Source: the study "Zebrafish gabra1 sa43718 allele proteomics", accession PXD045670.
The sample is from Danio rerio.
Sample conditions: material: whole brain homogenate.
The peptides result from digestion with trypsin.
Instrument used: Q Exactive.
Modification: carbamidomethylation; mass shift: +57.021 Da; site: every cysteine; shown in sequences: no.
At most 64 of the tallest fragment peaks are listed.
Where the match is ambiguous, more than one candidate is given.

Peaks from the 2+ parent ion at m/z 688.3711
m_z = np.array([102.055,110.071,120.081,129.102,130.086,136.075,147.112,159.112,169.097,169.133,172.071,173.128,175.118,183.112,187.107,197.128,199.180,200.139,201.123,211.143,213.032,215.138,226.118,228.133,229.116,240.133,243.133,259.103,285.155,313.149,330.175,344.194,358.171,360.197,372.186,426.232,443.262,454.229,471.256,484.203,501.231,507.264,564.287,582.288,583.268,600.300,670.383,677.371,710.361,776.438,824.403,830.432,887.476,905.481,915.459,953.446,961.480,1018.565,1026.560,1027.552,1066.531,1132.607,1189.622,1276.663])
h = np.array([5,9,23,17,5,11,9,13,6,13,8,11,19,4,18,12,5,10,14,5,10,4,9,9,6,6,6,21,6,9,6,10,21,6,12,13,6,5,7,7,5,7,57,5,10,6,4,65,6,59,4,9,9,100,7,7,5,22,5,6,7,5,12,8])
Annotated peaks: 102.06 is immonium E; 120.08 is immonium F; 159.11 is a2; 169.10 is b2-H2O; 172.07 is int GN; 175.12 is y1; 187.11 is b2; 200.14 is int NI-CO; 201.12 is int EV-CO; 215.14 is int IE-CO; 226.12 is b3-H2O; 228.13 is int NI; 229.12 is int EV; 243.13 is int IE; 259.10 is int SGN; 285.16 is int GNI; 330.18 is a4; 358.17 is b4; 360.20 is y3; 372.19 is int SGNI; 443.26 is a5; 454.23 is b5-NH3; 471.26 is b5; 507.26 is y4; 564.29 is y5; 582.29 is b6-H2O; 583.27 is b6-NH3; 600.30 is b6; 677.37 is y6; 776.44 is y7; 887.48 is y8-H2O; 905.48 is y8; 1018.57 is y9; 1132.61 is y10; 1189.62 is y11; 1276.66 is y12
Possible identities:
* VSGNIEVLGFNAR (confidence 99%)
PTMs: none | Elemental formula: C60H98N18O19 | Precursor mass error: +1.5 ppm | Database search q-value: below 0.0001 | Measured neutral mass: 1374.728 Da | Residues the ladder does not order: N11-A12